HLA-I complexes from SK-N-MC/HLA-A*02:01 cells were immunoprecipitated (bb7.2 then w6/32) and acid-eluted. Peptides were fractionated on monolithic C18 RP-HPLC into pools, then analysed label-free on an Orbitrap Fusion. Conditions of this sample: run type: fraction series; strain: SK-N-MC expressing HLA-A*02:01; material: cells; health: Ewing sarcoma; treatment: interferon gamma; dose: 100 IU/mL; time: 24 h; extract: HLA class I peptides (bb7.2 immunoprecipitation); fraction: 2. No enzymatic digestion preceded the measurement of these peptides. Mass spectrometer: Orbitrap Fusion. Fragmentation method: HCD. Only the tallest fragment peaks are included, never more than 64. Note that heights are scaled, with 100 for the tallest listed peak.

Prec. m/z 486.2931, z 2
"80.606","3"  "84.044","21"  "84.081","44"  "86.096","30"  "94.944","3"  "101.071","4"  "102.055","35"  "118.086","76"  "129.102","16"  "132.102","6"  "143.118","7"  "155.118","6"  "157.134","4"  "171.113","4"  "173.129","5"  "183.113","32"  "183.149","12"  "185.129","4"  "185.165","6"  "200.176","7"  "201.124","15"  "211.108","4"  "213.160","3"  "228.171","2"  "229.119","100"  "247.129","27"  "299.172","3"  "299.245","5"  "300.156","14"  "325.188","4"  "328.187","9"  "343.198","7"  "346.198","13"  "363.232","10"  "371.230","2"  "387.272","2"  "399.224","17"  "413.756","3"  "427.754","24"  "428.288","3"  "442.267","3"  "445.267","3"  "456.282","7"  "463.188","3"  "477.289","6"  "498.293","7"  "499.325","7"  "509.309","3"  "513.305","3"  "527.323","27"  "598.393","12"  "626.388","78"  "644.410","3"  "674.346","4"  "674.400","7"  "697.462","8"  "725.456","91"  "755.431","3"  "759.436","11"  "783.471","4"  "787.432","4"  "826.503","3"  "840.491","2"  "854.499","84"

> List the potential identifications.
KVDLAVVEV, 99%

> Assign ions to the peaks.
E-H2O immonium (84.044), K-NH3 immonium (84.081), L/I immonium (86.096), E immonium (102.055), y1+ (118.086), internal AV-CO (143.118), internal LA-CO (157.134), internal AV (171.113), internal LA (185.129), a2+ (200.176), b2+ (228.171), y2-H2O+ (229.119), y2+ (247.129), internal DLA (300.156), b3-H2O+ (325.188), y3-H2O+ (328.187), b3+ (343.198), y3+ (346.198), b7++ (363.232), internal VDLA (399.224), b8++ (427.754), a4+ (428.288), y4+ (445.267), b4+ (456.282), p-H2O++ (477.289), y5-H2O+ (498.293), a5+ (499.325), b5-H2O+ (509.309), b5+ (527.323), a6+ (598.393), b6+ (626.388), a7+ (697.462), b7+ (725.456), a8+ (826.503), b8+ (854.499)

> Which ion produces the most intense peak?
The ion at m/z 229.119 is y2-H2O+, corresponding to the last 2 residues (EV), charge 1+ after loss of water.

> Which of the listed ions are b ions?
b2, b3, b4, b5, b6, b7 and b8.

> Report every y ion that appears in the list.
y1, y2, y3 and y4.